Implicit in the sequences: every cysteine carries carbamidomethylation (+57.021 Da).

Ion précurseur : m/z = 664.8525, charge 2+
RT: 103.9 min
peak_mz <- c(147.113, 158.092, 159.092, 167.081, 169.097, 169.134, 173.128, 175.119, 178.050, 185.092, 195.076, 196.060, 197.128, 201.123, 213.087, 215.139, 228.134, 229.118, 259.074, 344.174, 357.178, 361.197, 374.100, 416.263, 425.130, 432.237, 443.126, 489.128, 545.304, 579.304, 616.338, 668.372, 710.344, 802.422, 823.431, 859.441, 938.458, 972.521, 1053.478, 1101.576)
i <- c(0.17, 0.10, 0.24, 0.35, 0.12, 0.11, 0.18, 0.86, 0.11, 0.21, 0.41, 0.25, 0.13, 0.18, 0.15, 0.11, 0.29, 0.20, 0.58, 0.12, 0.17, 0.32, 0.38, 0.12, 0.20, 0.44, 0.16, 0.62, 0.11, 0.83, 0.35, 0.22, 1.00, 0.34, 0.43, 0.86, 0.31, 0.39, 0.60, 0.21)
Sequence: AGVELGWAEAGIR
Confidence: very strong
Chemical formula: C59H93N17O18 | Monoisotopic mass: 1327.6884 Da | Mass error: +1.5 ppm | Precursor neutral mass: 1327.690 Da | Order taken from the database: A1-V3, A10-I12
Interpreted peaks: 158.092 = y1-NH3 | 159.092 = immonium W | 175.119 = y1 | 228.134 = b3 | 357.178 = b4 | 416.263 = y4 | 545.304 = y5 | 616.338 = y6 | 802.422 = y7 | 859.441 = y8 | 972.521 = y9 | 1101.576 = y10

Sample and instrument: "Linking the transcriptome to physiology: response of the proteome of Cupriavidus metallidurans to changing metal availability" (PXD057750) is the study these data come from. In terms of species, the sample is from Cupriavidus metallidurans CH34. Conditions of this sample: medium: Tris-buffered mineral salt medium with sodium gluconate. Cleaved with trypsin. Instrument: Orbitrap Exploris 480; fragmentation: HCD.